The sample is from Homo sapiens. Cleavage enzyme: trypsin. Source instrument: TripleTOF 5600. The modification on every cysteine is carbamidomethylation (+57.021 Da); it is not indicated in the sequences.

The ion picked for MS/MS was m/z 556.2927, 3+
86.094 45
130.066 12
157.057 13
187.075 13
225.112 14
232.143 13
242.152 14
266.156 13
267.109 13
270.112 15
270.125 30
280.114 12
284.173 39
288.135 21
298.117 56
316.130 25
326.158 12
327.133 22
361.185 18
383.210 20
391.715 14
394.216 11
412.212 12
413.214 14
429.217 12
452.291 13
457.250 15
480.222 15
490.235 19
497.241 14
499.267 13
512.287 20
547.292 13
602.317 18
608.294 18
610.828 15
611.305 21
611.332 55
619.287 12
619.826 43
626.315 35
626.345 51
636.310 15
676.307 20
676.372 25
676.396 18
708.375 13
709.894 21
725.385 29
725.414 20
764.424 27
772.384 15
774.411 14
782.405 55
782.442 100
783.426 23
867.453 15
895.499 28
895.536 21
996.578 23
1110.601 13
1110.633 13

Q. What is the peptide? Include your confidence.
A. EWIQNTLGVNVEHK, probability 99%

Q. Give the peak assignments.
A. 284.173 (y2), 413.214 (y3), 512.287 (y4), 626.315 (y5), 725.385 (y6), 782.405 (y7), 391.715 (y7^2+), 895.499 (y8), 1110.601 (y10), 619.826 (y11^2+), 676.372 (y12^2+), 316.130 (b2), 429.217 (b3), 708.375 (y6-NH3), 547.292 (y10-NH3^2+), 610.828 (y11-H2O^2+), 611.305 (y11-NH3^2+), 298.117 (b2-H2O), 867.453 (b7-H2O), 288.135 (a2), 480.222 (internal-NVEH), 86.094 (immonium L/I)

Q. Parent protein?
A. Alkyldihydroxyacetonephosphate synthase, peroxisomal (AGPS, O00116), residues 130 to 143.

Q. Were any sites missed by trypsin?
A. No missed cleavages.

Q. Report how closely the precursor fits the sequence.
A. The expected m/z is 556.2898, making the error +5.3 ppm.